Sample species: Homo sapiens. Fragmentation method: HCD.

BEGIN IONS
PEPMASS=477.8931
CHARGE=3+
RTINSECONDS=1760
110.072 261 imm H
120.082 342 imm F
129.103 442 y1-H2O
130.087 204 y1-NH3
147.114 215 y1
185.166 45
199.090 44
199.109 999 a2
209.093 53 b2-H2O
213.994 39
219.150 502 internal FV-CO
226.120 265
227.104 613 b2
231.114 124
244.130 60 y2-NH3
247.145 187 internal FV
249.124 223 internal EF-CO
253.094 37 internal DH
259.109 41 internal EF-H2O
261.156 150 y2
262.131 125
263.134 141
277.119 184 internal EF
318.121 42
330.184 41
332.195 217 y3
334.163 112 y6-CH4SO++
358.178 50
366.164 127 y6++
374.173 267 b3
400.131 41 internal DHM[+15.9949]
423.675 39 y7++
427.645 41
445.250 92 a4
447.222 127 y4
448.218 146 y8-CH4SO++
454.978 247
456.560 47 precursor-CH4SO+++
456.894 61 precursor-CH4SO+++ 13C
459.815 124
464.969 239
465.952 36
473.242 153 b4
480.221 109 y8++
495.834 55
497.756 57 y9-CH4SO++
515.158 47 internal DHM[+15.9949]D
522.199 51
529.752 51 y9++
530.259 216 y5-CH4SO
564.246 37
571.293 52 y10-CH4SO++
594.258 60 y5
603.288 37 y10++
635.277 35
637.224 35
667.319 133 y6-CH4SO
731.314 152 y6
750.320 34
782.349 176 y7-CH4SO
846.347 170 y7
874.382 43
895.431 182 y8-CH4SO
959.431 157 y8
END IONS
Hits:
- PEFVIDHM[+15.9949]DANK [99%]
Modified residues: oxidation on M8
Molecular formula: C62H94N16O21S
Theoretical neutral mass: 1430.6500 Da
Precursor mass error: +5.2 ppm
Bonds covered: 10 of 11
From protein: Immunoglobulin alpha Fc receptor (FCAR, P24071)
Protein's organism: Homo sapiens
Observed mass: 1430.657 Da
Stretches of unproven order: P1-E2